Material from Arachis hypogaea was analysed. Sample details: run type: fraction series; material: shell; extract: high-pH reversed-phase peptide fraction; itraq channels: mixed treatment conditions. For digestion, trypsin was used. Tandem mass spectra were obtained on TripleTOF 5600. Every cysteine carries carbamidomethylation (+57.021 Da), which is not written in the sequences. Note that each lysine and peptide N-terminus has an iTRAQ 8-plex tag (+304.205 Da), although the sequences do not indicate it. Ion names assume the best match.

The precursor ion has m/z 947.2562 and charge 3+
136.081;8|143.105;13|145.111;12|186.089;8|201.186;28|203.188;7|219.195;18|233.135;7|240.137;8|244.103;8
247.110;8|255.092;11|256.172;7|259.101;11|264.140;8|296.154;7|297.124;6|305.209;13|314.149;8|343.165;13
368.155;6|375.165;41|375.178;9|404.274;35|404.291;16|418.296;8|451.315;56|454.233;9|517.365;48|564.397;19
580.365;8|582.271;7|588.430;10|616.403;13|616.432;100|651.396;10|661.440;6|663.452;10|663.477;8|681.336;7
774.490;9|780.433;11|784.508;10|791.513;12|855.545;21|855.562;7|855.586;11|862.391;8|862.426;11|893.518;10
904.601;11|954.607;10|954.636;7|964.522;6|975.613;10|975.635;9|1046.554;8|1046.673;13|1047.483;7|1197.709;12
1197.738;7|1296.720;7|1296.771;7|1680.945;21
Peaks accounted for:
451.32: y1 +K
564.40: y2 +L
663.48: y3 +V
791.51: y4 +Q
904.60: y5 +L
975.64: y6 +A
1046.67: y7 +A
404.27: b1 +V
517.37: b2 +L
616.43: b3 +V
784.51: b5 +PA
855.56: b6 +A
954.64: b7 +V
1197.71: b9 +DQ
1296.77: b10 +V
1680.95: b14
774.49: y4-17
588.43: a3
305.21: cleaved tag
Proposed peptide: VLVPAAVDQVQGQALAALQVLK
Est. probability: 0.99
Modified residues: only the fixed ones | Chemical formula: C115[13C]14H223N33[15N]2O35 | Calculated mass: 2838.7156 Da | Precursor error: +11.0 ppm | Share of listed intensity explained: 46% | Backbone bonds with an ion: 16 of 21 | Measured neutral mass: 2838.747 Da | Order not fixed by the main ion series: P4-A5, D8-Q9, Q11-A14